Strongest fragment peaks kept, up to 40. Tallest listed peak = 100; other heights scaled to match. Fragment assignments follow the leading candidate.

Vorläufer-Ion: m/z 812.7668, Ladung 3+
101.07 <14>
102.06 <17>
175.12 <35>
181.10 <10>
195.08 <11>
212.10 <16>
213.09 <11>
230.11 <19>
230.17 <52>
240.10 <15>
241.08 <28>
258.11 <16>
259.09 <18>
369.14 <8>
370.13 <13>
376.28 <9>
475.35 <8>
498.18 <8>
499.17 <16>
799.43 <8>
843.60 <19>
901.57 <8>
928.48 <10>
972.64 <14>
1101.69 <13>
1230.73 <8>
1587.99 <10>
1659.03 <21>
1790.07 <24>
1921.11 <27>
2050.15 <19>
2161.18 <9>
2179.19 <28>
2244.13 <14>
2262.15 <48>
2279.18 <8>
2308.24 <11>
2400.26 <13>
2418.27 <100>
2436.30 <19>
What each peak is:
mz,ion
230.17,tag ion
175.12,y(1)
2179.19,y(14)
241.08,b(2)-NH3
1921.11,y(12)
1790.07,y(11)
1659.03,y(10)
2050.15,y(13)
843.60,y(5)
2436.30,parent
230.11,a(2)
259.09,int EE
102.06,E immonium
499.17,b(4)-NH3
258.11,b(2)
240.10,b(2)-H2O
972.64,y(6)
101.07,a(1)
370.13,b(3)-NH3
1101.69,y(7)
2308.24,y(15)
1587.99,y(9)
2161.18,y(14)-H2O
369.14,b(3)-H2O
498.18,b(4)-H2O
1230.73,y(8)
Putative peptide: QEEEMMAK(tmt)EEELVK(tmt)VR
Confidence: near certain, 99%
PTMs: a TMT 6/10/11-plex tag on K8 and a TMT 6/10/11-plex tag on K14; Molecular formula: C98[13C]8H180N24[15N]2O34S2; Theoretical neutral mass: 2435.2806 Da; Backbone bonds with an ion: 12 of 15; Species: Homo sapiens; Neutral mass: 2435.279 Da

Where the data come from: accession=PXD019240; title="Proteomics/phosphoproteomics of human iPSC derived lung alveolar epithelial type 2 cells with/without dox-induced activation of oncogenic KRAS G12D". The material is from Homo sapiens. Recorded for this sample: strain: iPSC line with NKX2-1 GFP and SFTPC tdTomato reporters; material: iPSC-derived alveolar epithelial type 2 cells; genotype: doxycycline-inducible KRAS G12D in AAVS1; extract: whole proteome; tmt mix: doxycycline vs vehicle. Protein cleavage by trypsin. MS instrument: Q Exactive HF-X. Multiply charged fragments may be listed at their singly charged m/z, since the data were charge-deconvoluted.